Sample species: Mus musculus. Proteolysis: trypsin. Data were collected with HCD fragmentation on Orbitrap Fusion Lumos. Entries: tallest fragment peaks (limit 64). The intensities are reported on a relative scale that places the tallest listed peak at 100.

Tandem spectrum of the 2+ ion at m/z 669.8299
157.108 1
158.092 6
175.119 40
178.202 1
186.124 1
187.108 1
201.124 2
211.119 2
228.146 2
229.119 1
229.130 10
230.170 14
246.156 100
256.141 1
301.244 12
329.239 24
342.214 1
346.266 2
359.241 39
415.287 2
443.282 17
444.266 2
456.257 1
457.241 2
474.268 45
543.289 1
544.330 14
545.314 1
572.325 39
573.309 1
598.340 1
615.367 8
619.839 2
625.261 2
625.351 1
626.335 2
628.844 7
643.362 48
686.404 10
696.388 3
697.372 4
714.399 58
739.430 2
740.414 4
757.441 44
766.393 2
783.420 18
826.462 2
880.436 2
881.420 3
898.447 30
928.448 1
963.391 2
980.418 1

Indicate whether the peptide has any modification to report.
Yes, this peptide carries a TMT 6/10/11-plex tag on the N-terminus and trioxidation on C6.

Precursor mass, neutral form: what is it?
M = (m/z − 1.00728) × 2 = 1337.645 Da.

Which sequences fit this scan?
{"(+229.16)-VNEAAC(+47.98)DIAR": "good, 90%"}

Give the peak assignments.
246.156: y2
714.399: b5
643.362: b4
474.268: y4
175.119: y1
572.325: b3
359.241: y3
329.239: b1
443.282: b2
230.170: tag ion
544.330: a3
301.244: a1
229.130: y2-NH3
686.404: a5
615.367: a4
158.092: y1-NH3
697.372: b5-NH3
696.388: b5-H2O
201.124: internal DI-CO
626.335: b4-NH3
457.241: y4-NH3
415.287: a2
963.391: b7-NH3
625.261: y5
228.146: y2-H2O
456.257: y4-H2O
229.119: internal DI
980.418: b7
342.214: y3-NH3
625.351: b4-H2O
157.108: y1-H2O

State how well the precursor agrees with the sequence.
By calculation the m/z is 669.8297, which means an error of +0.3 ppm.

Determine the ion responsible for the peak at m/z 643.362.
The peak at m/z 643.362 belongs to b4, i.e. the first 4 residues (VNEA), charge 1+.

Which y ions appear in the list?
y1, y2, y3, y4 and y5.